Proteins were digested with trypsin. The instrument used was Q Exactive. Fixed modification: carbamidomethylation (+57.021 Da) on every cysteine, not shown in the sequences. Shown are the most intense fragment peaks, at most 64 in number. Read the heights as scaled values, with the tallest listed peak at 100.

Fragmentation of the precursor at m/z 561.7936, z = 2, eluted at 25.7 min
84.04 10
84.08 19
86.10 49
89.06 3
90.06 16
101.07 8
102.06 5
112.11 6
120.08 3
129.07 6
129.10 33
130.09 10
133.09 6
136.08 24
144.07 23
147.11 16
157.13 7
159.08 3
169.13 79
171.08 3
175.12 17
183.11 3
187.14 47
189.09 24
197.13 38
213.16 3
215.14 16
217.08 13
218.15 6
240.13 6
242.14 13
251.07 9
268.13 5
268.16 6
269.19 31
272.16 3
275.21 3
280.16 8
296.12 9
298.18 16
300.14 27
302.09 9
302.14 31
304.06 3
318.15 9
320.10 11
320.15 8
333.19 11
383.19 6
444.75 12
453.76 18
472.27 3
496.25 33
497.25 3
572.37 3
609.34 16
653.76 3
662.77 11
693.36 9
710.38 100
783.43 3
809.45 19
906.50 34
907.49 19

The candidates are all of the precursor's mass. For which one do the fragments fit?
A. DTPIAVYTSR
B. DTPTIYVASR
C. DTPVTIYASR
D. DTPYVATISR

Option C: DTPVTIYASR.

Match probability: 99%
Interpreted peaks:
m/z 86.10: imm. L/I
m/z 136.08: imm. Y
m/z 175.12: y1
m/z 189.09: a2
m/z 217.08: b2
m/z 280.16: int TPV-H2O
m/z 296.12: b3-H2O
m/z 298.18: int TPV
m/z 333.19: y3
m/z 444.75: y8-H2O++
m/z 453.76: y8++
m/z 496.25: y4
m/z 609.34: y5
m/z 693.36: y6-NH3
m/z 710.38: y6
m/z 809.45: y7
m/z 906.50: y8